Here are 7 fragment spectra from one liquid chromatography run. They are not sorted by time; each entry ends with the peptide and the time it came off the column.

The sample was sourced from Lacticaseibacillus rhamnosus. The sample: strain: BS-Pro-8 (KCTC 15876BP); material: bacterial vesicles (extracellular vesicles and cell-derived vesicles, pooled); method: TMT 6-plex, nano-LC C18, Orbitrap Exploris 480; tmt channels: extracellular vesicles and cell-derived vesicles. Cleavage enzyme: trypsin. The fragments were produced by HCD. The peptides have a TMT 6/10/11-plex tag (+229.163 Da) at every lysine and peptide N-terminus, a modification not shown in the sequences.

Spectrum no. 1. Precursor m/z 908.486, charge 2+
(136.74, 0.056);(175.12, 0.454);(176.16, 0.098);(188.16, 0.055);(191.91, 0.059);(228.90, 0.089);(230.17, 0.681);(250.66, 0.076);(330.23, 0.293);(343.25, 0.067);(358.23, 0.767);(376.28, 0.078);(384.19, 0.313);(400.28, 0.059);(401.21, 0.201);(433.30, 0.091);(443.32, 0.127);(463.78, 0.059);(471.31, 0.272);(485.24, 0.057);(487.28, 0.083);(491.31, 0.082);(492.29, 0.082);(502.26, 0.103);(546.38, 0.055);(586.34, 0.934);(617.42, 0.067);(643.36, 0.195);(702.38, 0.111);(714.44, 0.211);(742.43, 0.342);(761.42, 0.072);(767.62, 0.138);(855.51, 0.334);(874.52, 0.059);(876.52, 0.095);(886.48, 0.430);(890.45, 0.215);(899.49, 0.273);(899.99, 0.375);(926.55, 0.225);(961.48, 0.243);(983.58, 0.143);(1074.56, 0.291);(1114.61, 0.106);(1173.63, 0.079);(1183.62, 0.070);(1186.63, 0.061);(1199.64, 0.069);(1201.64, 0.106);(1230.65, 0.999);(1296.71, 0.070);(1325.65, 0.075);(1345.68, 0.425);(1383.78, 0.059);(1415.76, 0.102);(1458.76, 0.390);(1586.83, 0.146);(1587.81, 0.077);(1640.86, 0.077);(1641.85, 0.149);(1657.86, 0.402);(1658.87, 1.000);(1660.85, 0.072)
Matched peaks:
y12	1230.65
b3	586.34
b1	358.23
whole tag	230.17
y1	175.12
y13	1345.68
y14	1458.76
parent-17^2	899.99
b5	742.43
b6	855.51
y3-17	384.19
a1	330.23
y10	1074.56
parent-18^2	899.49
b2	471.31
y9	961.48
b7	926.55
y8	890.45
a5	714.44
y3	401.21
b4	643.36
b14	1641.85
b8	983.58
a2	443.32
y6	702.38
b9	1114.61
b10	1201.64
y4	502.26
b12	1415.76
y11	1173.63
b10-18	1183.62
b11-18	1296.71
y4-17	485.24
Proposed peptide: QIDGVIAGMSITPER, good, 90%
Likely co-fragmented peptide: LGLTQEAQEALGK (2+), giving y1 376.28, b2 400.28, y2 433.30, y3 546.38, y4 617.42, y6 874.52, b9 1199.64, b11 1383.78
Retention time: 121.2 min

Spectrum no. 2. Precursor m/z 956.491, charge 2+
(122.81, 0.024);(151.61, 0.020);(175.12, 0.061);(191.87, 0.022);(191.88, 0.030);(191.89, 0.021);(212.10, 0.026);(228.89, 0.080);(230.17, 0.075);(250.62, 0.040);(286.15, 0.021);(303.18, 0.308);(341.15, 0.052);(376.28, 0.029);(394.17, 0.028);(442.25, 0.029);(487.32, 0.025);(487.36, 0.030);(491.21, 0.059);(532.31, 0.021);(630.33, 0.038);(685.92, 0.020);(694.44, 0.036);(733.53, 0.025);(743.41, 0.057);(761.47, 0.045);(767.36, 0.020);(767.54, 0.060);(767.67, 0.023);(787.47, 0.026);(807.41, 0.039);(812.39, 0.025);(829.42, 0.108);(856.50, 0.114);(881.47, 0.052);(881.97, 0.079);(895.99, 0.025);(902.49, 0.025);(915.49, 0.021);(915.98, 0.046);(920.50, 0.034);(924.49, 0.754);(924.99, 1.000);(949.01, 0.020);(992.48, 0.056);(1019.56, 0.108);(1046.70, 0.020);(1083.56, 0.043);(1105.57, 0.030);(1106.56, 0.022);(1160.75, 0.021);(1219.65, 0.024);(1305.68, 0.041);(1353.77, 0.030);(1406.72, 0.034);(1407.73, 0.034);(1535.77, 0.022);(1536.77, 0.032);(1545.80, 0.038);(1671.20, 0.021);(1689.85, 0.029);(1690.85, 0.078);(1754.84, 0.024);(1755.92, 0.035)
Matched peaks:
parent-64^2+i	924.99
parent-64^2	924.49
y2	303.18
b6-64	856.50
b7-64	1019.56
y7	829.42
whole tag	230.17
y1	175.12
b5-64	743.41
y8	992.48
b7	1083.56
y11	1305.68
b5	807.41
b4-64	630.33
b12-64	1545.80
y12+i	1407.73
b6	920.50
y12	1406.72
y13+i	1536.77
y9	1105.57
b2-64	442.25
y7-17	812.39
b6-18	902.49
y13	1535.77
y2-17	286.15
Proposed peptide: M[Oxidation]ETSLLYPVTNDQR, firm, 99%
Retention time: 96.1 min

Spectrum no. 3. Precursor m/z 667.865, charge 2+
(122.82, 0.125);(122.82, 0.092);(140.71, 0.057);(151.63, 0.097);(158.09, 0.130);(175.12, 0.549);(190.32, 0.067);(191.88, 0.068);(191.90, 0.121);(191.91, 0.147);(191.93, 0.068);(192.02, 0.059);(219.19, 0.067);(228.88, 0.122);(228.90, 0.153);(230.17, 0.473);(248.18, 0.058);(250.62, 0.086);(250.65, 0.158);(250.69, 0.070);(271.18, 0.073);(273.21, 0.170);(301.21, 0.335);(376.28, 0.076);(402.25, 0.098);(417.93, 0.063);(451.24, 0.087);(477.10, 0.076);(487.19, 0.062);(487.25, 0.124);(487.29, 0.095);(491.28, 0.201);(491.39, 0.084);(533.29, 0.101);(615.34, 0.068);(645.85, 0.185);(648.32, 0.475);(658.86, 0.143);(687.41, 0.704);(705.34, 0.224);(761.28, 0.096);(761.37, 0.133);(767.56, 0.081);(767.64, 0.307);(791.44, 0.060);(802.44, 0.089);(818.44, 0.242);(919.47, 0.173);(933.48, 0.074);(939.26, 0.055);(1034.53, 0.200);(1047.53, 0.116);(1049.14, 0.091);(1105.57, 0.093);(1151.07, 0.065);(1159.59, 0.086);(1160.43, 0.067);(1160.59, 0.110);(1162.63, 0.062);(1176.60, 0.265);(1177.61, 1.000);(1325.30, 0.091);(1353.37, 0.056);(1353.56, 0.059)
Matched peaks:
y6	687.41
y1	175.12
b4	648.32
whole tag	230.17
b1	301.21
b6	818.44
b5	705.34
y9	1034.53
b7	919.47
a1	273.21
parent-18^2	658.86
y1-17	158.09
b8	1047.53
b3	533.29
b2	402.25
y7	802.44
y8	933.48
y2-17	271.18
Proposed peptide: ATMDGLTQLR, good, 90%
Retention time: 88.7 min

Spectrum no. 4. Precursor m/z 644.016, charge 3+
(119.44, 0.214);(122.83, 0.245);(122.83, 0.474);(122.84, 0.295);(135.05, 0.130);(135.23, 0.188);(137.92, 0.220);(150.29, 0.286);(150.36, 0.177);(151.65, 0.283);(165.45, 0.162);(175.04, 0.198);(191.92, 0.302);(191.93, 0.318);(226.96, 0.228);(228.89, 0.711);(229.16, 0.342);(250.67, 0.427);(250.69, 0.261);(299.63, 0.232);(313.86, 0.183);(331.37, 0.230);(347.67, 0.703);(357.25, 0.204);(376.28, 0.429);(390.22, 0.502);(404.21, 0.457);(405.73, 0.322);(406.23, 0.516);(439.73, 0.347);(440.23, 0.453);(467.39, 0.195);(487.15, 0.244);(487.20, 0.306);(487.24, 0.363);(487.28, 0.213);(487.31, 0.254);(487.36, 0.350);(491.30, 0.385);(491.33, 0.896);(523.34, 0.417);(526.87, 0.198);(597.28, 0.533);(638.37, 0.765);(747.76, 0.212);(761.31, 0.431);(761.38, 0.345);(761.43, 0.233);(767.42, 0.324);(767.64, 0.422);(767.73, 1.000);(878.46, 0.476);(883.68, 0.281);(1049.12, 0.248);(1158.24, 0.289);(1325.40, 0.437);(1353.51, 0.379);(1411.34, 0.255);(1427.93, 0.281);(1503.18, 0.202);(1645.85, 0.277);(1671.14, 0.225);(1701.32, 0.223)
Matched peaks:
y3	638.37
b4^2	347.67
b3	597.28
b6	878.46
b5^2	404.21
y1	376.28
y2	523.34
b6^2	439.73
y4	767.42
Proposed peptide: HDDPLAVSVEDFK, firm, 99%
Retention time: 113.2 min

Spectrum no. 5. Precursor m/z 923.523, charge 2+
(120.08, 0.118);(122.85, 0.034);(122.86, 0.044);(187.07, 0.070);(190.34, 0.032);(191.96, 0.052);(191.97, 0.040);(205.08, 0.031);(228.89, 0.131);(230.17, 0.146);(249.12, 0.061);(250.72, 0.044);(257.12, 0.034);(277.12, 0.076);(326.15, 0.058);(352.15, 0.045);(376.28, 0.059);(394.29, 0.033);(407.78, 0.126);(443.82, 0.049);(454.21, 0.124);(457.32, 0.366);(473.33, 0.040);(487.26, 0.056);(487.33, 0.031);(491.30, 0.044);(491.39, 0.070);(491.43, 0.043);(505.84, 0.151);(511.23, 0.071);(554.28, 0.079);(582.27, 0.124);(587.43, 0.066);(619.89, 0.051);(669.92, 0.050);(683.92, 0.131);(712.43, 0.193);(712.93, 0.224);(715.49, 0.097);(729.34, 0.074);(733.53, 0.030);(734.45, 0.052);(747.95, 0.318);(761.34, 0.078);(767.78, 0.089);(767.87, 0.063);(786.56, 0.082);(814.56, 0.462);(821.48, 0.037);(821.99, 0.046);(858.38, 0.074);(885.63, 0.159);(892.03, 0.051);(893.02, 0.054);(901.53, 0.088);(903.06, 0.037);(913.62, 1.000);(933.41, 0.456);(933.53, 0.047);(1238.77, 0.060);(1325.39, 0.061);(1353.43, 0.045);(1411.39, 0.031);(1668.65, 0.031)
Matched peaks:
b4	913.62
b3	814.56
y9	933.41
b10^2	747.95
b9^2+i	712.93
b9^2	712.43
a4	885.63
whole tag	230.17
b8^2	683.92
PPMQGA internal	582.27
PPMQ internal	454.21
immonium F	120.08
b2	715.49
a3	786.56
FE internal	277.12
PPMQG internal	511.23
y2-18	187.07
b1	587.43
FE-28 internal	249.12
b7	1238.77
PPM internal	326.15
b7^2	619.89
b11^2+i	821.99
y3	352.15
b11^2	821.48
QGA internal	257.12
y2	205.08
Proposed peptide: KQVVPPMQGAFEG, firm, 99%
Retention time: 103.9 min

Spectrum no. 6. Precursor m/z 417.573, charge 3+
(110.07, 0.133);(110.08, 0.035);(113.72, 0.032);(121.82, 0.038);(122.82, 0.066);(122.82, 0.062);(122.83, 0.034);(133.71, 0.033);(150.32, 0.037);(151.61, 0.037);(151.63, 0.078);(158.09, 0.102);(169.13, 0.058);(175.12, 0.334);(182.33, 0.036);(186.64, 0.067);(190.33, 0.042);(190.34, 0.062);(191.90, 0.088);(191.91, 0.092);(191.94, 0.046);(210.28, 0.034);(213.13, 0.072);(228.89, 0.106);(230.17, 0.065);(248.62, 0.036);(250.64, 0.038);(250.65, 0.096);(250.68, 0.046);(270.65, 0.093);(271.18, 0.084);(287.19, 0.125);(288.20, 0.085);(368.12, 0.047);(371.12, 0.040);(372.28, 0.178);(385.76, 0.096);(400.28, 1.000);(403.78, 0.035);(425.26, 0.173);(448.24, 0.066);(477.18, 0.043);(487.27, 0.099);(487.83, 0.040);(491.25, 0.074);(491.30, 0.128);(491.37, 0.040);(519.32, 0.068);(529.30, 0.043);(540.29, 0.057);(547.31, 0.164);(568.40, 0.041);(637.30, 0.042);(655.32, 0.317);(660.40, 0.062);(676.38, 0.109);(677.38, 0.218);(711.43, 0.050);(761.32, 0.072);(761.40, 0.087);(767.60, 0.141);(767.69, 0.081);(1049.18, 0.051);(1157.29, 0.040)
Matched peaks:
b2	400.28
y1	175.12
y5	655.32
a2	372.28
y3	425.26
immonium H	110.07
b1	287.19
y1-17	158.09
y4^2	270.65
y2	288.20
y2-17	271.18
y3^2	213.13
whole tag	230.17
y4	540.29
b5	711.43
DDH internal	368.12
y5-18	637.30
Proposed peptide: GIPVDDHLR, firm, 99%
Retention time: 59.9 min

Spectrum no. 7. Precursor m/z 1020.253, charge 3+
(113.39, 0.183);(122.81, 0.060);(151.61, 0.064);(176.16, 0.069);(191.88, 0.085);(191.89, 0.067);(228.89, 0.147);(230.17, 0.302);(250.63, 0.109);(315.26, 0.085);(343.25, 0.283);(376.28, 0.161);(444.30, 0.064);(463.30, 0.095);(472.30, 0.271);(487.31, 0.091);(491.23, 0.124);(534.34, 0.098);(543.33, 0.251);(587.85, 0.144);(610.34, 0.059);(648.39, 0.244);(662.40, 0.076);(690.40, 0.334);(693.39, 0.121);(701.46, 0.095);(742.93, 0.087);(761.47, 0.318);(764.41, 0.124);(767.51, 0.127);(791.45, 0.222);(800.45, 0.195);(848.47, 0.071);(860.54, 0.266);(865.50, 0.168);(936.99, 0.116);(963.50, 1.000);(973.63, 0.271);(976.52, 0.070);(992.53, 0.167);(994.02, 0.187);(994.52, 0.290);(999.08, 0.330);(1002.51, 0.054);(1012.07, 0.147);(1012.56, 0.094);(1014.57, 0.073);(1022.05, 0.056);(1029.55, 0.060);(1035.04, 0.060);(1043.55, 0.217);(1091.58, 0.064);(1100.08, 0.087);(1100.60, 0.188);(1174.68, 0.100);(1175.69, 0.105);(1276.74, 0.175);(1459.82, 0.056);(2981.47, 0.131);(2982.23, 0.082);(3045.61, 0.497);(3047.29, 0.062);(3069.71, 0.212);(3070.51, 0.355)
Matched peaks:
y5	761.47
whole tag	230.17
b14^2+i	994.52
y7	973.63
y6	860.54
y4	648.39
b10-18^2	791.45
b15^2	1043.55
b10^2	800.45
b14^2	994.02
y1	376.28
b6^2	587.85
b8^2	693.39
b13^2	936.99
b6+i	1175.69
b6	1174.68
y3	534.34
b2	701.46
y2	463.30
y7^2	487.31
b16^2	1100.08
b9^2	742.93
parent-17^3	1014.57
b16-17^2	1091.58
b15-17^2	1035.04
y12	1459.82
Proposed peptide: NKPQFTPNVDTGDNVIVINASK, good, 90%
Retention time: 115.6 min